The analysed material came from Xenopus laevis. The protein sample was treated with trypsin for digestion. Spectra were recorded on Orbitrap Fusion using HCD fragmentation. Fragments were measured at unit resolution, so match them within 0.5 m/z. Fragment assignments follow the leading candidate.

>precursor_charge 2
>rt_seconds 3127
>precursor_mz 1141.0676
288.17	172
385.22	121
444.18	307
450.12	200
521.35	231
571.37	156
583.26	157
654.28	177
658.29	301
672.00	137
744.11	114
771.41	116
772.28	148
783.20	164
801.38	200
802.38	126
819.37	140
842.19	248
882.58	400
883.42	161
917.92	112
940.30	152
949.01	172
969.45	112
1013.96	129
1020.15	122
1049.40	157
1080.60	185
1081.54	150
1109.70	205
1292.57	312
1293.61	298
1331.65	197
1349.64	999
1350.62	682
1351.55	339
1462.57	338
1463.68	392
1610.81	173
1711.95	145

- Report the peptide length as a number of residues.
  22 residues in total.

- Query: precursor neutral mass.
  2280.121 Da, where the mass equals 2 times (m/z − 1.00728).

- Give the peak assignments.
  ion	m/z
y4	450.12
y5	521.35
y6	658.29
y7	771.41
y8	842.19
y10	1080.60
y12	1292.57
y13	1349.64
y14	1462.57
y18++	949.01
y19++	1013.96
y20++	1049.40
b4	385.22
b6	571.37
b8	819.37
y13-H2O	1331.65
b7-H2O	654.28
b8-H2O	801.38
a5	444.18
b8-H2O isotope	802.38
y10 isotope	1081.54
y12 isotope	1293.61
y13 isotope	1350.62

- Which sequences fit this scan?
  LAAESVTFIGPDTHAIHAMGDK (prob. 0.99)